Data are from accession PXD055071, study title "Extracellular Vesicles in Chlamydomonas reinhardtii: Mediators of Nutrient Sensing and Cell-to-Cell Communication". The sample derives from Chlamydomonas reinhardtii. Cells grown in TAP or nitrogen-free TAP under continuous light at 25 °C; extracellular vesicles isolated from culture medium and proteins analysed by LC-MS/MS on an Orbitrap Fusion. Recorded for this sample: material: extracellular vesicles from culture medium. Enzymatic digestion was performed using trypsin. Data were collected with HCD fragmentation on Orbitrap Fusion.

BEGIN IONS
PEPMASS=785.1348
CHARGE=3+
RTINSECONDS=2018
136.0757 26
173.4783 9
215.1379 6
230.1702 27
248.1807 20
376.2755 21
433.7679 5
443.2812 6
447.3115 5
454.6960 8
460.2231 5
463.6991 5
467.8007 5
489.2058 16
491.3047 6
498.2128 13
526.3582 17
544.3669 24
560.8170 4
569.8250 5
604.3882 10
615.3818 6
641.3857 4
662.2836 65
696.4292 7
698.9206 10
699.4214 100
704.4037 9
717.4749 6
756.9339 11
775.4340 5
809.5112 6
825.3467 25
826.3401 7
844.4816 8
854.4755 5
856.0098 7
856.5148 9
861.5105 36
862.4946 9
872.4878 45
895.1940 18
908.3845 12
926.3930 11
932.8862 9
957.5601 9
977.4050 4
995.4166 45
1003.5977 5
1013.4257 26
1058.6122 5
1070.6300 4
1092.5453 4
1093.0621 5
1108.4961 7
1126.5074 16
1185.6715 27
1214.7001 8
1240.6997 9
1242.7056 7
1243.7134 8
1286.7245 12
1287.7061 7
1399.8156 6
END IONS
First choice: (tmt)-GGVPVGIGANSVITNAIIDK(tmt), 90%
Calculated mass: 2352.3782 Da; Bond coverage: 8 of 19; Protein match: Glucose-1-phosphate adenylyltransferase (CHLRE_13g567950v5, A0A2K3CZF3); Location: 446-465; Precursor neutral mass: 2352.383 Da
Fragment ions: [(376.2755, "y1"), (491.3047, "y2"), (604.3882, "y3"), (717.4749, "y4"), (1003.5977, "y7"), (443.2812, "b3"), (696.4292, "b6"), (809.5112, "b7"), (1399.8156, "y11-17"), (230.1702, "tag ion")]